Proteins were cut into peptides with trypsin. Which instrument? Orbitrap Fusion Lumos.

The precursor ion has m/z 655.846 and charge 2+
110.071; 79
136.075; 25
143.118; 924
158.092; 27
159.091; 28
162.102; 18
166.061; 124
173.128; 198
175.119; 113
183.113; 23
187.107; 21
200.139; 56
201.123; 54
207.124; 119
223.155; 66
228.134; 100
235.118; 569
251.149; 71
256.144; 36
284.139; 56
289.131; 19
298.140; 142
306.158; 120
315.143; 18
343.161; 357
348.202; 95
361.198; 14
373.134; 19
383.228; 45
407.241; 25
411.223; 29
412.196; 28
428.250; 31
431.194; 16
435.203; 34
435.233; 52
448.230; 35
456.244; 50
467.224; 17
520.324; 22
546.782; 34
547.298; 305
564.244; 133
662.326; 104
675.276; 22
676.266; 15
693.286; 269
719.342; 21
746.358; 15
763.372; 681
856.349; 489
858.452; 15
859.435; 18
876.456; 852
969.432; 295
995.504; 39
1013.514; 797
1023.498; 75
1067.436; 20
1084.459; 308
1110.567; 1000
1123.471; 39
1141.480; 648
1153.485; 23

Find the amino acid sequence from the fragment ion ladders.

Charge 2+ and m/z 655.846 put the neutral mass of the precursor at 1309.677 Da.

y series read C-terminus first; origin at water plus a proton (19.018):
y1 175.119: +156.101 = R
y2 361.198: +186.079 = W
y3 448.230: +87.032 = S
y4 547.298: +99.068 = V
y5 662.326: +115.028 = D
y6 763.372: +101.046 = T
y7 876.456: +113.084 = L/I
y8 1013.514: +137.058 = H
y9 1110.567: +97.053 = P
Remainder from the last y ion to MH+: 200.12 = a gap that may be L/I + S, or T + V (this step gives no order)

b series (read from the N-terminus; start 1.007, a proton):
b2 201.123: +200.116 = a gap that may be L/I + S, or T + V (this step gives no order)
b4 435.233: +234.110 = a gap that may be A + Y, or F + S, or H + P (this step gives no order)

Reading, N- to C-terminus: [200.116]PHLTDVSWR (unresolved stretches are given as masses). Any L could be I.

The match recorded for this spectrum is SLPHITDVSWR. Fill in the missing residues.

200.116: SL, 200.116 by calculation
Peptide mass: 1309.678 Da (calculated).

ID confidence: very strong
Annotation: 110.07: imm(H), 158.09: y1-NH3, 159.09: imm(W), 173.13: a2, 175.12: y1, 183.11: b2-H2O, 187.11: internal VS, 201.12: b2, 207.12: internal PH-CO, 223.16: internal HI-CO, 235.12: internal PH, 251.15: internal HI, 348.20: internal LPH, 361.20: y2, 407.24: a4, 435.23: b4, 448.23: y3, 467.22: internal HITD, 546.78: y9-H2O++, 547.30: y4, 662.33: y5, 763.37: y6, 858.45: y7-H2O, 859.44: y7-NH3, 876.46: y7, 995.50: y8-H2O, 1013.51: y8, 1110.57: y9